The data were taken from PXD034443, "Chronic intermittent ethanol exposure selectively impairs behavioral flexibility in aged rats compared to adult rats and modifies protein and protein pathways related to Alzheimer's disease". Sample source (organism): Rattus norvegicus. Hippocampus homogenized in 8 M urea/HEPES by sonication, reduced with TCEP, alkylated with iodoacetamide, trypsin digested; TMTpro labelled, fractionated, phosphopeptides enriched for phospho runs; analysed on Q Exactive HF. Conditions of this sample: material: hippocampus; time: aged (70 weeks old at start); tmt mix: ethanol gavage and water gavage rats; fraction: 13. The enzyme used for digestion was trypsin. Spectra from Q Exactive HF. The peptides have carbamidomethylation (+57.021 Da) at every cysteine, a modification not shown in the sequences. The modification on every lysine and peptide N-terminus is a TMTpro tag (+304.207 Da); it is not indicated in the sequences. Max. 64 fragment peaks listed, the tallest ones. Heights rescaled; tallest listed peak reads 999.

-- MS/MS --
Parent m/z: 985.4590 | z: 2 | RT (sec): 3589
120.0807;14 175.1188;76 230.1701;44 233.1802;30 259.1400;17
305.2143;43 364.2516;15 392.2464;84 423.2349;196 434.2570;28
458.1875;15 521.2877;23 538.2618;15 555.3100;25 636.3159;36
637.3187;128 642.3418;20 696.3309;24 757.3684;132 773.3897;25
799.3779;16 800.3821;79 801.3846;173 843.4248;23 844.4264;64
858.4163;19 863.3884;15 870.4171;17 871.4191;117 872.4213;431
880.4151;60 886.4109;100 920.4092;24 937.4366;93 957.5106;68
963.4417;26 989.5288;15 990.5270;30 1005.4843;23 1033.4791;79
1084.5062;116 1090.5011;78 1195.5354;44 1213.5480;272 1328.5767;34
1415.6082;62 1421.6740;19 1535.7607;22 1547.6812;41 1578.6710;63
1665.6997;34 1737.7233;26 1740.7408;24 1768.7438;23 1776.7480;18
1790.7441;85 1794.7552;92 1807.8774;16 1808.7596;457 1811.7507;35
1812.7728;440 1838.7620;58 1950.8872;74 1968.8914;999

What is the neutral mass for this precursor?
Evaluating 2 × (m/z − 1.00728) gives 1968.903 Da.

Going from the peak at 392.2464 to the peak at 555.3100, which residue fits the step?
They sit 163.0636 apart, and that matches tyrosine (Y) (residue mass 163.0633).

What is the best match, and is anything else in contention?
SYSDEFGPSGTDFTR [99%]

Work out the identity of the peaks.
120.0807 (immonium F), 175.1188 (y1), 259.1400 (y2-NH3), 305.2143 (intact tag), 364.2516 (a1), 392.2464 (b1), 423.2349 (y3), 458.1875 (int(PSGTD)), 538.2618 (y4), 555.3100 (b2), 642.3418 (b3), 696.3309 (y6), 757.3684 (b4), 858.4163 (a5), 863.3884 (y8-NH3), 880.4151 (y8), 886.4109 (b5), 920.4092 (y9-NH3), 937.4366 (y9), 1005.4843 (a6), 1033.4791 (b6), 1084.5062 (y10), 1090.5011 (b7), 1195.5354 (y11-H2O), 1213.5480 (y11), 1328.5767 (y12), 1415.6082 (y13), 1547.6812 (b12), 1578.6710 (y14)